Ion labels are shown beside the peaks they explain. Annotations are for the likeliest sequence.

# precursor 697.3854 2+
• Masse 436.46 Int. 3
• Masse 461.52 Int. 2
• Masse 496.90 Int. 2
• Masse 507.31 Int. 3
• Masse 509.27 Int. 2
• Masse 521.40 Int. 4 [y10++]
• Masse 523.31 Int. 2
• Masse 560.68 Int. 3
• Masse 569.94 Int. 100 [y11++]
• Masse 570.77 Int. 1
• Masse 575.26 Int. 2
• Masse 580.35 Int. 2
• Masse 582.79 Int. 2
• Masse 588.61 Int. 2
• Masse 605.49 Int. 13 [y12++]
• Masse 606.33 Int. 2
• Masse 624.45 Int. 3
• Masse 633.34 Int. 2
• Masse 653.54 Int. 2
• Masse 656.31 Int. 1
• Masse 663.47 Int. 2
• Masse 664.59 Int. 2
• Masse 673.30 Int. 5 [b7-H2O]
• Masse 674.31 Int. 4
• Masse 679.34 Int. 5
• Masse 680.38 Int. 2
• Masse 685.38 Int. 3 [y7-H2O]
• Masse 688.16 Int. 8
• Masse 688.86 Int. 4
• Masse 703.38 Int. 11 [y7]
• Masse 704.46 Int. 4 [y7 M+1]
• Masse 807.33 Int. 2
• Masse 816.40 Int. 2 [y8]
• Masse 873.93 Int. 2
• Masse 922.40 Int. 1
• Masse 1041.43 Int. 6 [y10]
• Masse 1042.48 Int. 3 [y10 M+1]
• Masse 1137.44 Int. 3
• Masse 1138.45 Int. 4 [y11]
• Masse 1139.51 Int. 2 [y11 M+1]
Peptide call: SPAPPQLPPGPHAK, probability 99%
Calculated mass: 1392.7514 Da
Precursor mass error: +3.5 ppm
Matched intensity: 69%
From protein: NADH dehydrogenase [ubiquinone] 1 alpha subcomplex subunit 7 (BEMITA_LOCUS2905, A0A9P0A3T5)
Protein positions: 42-55
Species: Bemisia tabaci
Observed mass: 1392.756 Da

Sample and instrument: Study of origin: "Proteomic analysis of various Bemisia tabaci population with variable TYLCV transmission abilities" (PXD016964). Organism(s): Bemisia tabaci. Conditions of this sample: material: whole adult insects; medium: cotton seedlings. Protein digestion was performed with trypsin. Spectra from LTQ Orbitrap Velos. The fragment scans are low resolution (about ±0.5 m/z).